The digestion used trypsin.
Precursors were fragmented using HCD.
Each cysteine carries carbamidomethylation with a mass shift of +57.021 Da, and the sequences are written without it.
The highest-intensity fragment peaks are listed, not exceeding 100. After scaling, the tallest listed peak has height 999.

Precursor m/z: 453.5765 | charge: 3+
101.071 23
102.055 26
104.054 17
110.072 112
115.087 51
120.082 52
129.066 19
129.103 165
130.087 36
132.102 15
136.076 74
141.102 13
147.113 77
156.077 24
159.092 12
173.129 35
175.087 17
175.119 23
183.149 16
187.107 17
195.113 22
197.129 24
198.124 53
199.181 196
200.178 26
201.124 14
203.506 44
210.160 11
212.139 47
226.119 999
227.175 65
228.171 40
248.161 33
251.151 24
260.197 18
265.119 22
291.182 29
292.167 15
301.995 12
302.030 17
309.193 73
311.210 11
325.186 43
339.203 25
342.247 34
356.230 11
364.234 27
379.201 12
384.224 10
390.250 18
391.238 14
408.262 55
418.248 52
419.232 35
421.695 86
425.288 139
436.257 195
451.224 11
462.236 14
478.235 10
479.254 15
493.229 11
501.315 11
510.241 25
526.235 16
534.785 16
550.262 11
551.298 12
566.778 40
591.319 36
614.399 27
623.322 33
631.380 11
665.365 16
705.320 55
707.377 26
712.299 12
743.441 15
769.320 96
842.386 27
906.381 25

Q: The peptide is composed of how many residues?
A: The peptide has 12 residues.

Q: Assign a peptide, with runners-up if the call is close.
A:
  LLLLHGADM[+15.9949]MTK (prob. 90%)
  LLLLHGADMM[+15.9949]TK (prob. 5%)
Same sequence; the site is what is uncertain.

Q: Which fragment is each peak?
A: 104.054 imm(M), 110.072 imm(H), 129.103 y1-H2O+, 130.087 y1-NH3+, 147.113 y1+, 199.181 a2+, 227.175 b2+, 248.161 y2+, 364.234 int. LLH, 379.201 y3+, 462.236 y4-CH4SO+, 478.235 y9-CH4SO++, 510.241 y9++, 526.235 y4+, 566.778 y10++, 591.319 y11-CH4SO++, 623.322 y11++, 705.320 y7-CH4SO+, 712.299 y6+, 769.320 y7+, 842.386 y8-CH4SO+, 906.381 y8+

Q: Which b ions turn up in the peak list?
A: b2.

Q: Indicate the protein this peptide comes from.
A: Ankyrin repeat domain-containing protein 2 (ANKRD2, Q9GZV1), residues 298 to 309.

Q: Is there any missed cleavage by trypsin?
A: No missed cleavages.